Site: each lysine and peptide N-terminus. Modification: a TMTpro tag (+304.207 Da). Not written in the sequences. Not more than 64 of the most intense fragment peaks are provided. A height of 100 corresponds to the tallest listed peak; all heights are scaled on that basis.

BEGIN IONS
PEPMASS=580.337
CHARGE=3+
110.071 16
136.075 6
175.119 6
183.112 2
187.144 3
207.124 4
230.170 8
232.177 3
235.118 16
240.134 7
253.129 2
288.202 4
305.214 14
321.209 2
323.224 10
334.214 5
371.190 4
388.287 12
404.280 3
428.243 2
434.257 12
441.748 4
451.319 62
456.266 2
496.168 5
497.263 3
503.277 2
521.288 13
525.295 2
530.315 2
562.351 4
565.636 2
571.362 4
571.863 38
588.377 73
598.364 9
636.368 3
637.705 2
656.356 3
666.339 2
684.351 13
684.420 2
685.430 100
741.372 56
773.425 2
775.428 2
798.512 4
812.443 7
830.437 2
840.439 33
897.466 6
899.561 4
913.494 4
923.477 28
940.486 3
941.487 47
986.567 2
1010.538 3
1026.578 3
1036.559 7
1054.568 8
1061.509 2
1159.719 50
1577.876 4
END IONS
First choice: ESYGVTLPHK
Estimated probability: 0.99
Mods: only the fixed ones
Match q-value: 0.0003
Protein match: OCIA domain-containing protein 1 (Ociad1, Q9CRD0)
Location: 210-219
Measured neutral mass: 1737.989 Da
Residues whose order the peaks leave open: none
Matched peaks:
110.071,imm. H
136.075,imm. Y
207.124,internal PH-CO
235.118,internal PH
305.214,intact tag
434.257,b1
451.319,y1
503.277,b2-H2O
521.288,b2
588.377,y2
656.356,a3
666.339,b3-H2O
684.351,b3
685.430,y3
741.372,b4
798.512,y4
812.443,a5
840.439,b5
899.561,y5
913.494,a6
923.477,b6-H2O
941.487,b6
1026.578,a7
1036.559,b7-H2O
1054.568,b7

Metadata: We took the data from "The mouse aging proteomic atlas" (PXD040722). Source organism: Mus musculus. Experimental condition: strain: C57BL/6J; genotype: wild type; mixed in run: ages 6, 15, 24 and 30 months. The digest was prepared with trypsin. The experiment used Orbitrap Fusion Lumos as its mass spectrometer.